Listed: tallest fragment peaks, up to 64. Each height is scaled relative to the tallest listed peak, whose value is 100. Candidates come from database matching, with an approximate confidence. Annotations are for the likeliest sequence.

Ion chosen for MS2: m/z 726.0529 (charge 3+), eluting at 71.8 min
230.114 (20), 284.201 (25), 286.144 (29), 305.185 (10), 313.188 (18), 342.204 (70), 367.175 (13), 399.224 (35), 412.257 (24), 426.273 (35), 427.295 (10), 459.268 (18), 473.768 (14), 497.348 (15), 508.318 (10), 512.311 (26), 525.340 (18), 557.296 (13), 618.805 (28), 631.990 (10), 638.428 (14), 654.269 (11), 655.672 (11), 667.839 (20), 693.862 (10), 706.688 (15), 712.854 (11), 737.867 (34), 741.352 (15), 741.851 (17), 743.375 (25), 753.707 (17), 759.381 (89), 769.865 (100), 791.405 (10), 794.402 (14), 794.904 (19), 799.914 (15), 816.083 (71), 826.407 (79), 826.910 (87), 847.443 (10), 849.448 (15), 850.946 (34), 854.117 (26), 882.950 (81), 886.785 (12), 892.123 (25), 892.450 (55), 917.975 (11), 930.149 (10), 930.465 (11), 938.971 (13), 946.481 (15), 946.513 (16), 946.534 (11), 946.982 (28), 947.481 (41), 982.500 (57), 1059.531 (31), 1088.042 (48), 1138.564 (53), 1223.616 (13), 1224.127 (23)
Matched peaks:
  230.114 y2
  284.201 b3
  313.188 int LAQ
  367.175 y3
  412.257 b4
  426.273 int LAQL
  473.768 y8^2
  497.348 a5
  508.318 b5-NH3
  525.340 b5
  638.428 b6
  667.839 y11^2
  737.867 y13-CH4SO^2
  741.352 y12^2
  741.851 y12^2 iso1
  769.865 y13^2
  826.407 y14^2
  826.910 y14^2 iso1
  847.443 y7
  850.946 y15-CH4SO^2
  882.950 y15^2
  946.513 y8
  946.982 y16^2
  947.481 y16^2 iso1
  982.500 y17^2
Leading candidate: VLAQLLGM(+15.99)VC(+71.04)DVRPQVHPN
Estimated probability: 0.99
Runners-up: -
Intensity explained: 47%
Cleavages seen: 11 of 18
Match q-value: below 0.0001
Protein: V-type proton ATPase subunit G 2 (ATP6V1G2, O95670)
Residues the ladder does not order: V1-L2, V9-D11, R13-V16, P18-N19

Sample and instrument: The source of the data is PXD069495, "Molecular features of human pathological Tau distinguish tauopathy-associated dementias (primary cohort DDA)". Sample origin: Homo sapiens. Conditions of this sample: material: cerebral cortex; clinical group: chronic traumatic encephalopathy; extract: sarkosyl-insoluble fraction. The sample was digested using trypsin. Data acquired on timsTOF Pro.